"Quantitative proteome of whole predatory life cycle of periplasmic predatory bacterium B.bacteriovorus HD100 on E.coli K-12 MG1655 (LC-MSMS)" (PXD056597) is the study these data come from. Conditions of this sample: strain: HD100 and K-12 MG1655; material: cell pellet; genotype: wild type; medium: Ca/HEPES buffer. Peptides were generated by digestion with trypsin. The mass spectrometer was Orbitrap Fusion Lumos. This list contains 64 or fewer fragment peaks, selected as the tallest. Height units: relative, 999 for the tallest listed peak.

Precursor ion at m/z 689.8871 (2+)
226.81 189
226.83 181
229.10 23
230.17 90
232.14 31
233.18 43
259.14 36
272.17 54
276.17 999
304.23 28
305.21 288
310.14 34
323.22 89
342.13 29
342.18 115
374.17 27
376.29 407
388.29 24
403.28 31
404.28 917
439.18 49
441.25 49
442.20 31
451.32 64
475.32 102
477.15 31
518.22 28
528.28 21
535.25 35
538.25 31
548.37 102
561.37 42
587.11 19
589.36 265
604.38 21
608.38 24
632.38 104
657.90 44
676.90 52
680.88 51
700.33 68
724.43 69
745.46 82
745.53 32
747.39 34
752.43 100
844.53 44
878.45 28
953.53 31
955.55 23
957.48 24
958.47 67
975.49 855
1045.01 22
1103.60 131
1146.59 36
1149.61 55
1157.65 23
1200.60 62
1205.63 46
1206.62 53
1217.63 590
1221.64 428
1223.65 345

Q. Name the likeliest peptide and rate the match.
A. [TMTpro]-VPMLVSGDTR
Confidence in the match: confident
Close rivals: -

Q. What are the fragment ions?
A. 276.17 = y2; 535.25 = y5; 747.39 = y7; 975.49 = y9; 404.28 = b1; 632.38 = b3; 745.46 = b4; 844.53 = b5; 1103.60 = b8; 259.14 = y2-NH3; 374.17 = y3-NH3; 518.22 = y5-NH3; 957.48 = y9-H2O; 958.47 = y9-NH3; 376.29 = a1; 604.38 = a3; 680.88 = p-H2O^2+; 229.10 = internal PM; 342.18 = internal PML; 441.25 = internal PMLV; 528.28 = internal PMLVS; 305.21 = cleaved tag